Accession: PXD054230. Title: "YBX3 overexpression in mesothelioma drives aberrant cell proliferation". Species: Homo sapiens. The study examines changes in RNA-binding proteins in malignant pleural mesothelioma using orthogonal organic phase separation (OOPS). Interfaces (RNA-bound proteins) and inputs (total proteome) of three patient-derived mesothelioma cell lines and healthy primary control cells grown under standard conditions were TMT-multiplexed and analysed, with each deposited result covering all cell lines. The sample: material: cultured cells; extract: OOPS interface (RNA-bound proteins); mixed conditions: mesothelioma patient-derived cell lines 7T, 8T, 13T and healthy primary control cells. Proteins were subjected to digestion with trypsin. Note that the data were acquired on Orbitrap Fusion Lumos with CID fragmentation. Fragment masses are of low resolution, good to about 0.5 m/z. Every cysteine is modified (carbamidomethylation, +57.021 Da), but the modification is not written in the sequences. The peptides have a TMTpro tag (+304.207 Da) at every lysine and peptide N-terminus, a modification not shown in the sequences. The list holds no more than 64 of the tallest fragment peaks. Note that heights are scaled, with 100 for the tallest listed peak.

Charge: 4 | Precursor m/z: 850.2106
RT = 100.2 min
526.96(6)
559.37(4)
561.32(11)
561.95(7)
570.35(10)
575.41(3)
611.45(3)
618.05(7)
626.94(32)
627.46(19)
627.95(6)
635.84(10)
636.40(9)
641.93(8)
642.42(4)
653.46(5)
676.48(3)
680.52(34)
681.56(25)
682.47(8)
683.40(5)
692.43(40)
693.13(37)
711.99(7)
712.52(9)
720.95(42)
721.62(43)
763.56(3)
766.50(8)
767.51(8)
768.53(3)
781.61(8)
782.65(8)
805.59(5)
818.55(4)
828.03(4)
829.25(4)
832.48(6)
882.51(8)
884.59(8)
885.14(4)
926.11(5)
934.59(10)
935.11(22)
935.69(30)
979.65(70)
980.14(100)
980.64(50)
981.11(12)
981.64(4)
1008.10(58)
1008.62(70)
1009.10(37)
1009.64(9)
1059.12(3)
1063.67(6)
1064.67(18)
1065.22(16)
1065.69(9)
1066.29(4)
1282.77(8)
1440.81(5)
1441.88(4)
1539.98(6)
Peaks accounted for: 575.41 -> y5, 1282.77 -> y12, 641.93 -> y12²⁺, 805.59 -> y15²⁺ +LLT, 979.65 -> y19²⁺, 1064.67 -> y21²⁺ +LG, 653.46 -> b3 +NFS, 635.84 -> b10²⁺, 1440.81 -> b12 +LG, 720.95 -> b12²⁺, 636.40 -> b3-NH3, 1008.10 -> y20²⁺ or b18²⁺, 1441.88 -> b12 isotope
Best hit: NFSGTASTSLLGPPPGLLTPPVATELSQNAR
Match probability: 90%
Also possible: none found
Modifications: only the fixed ones; Calculated monoisotopic mass: 3396.8214 Da; Taxon: Homo sapiens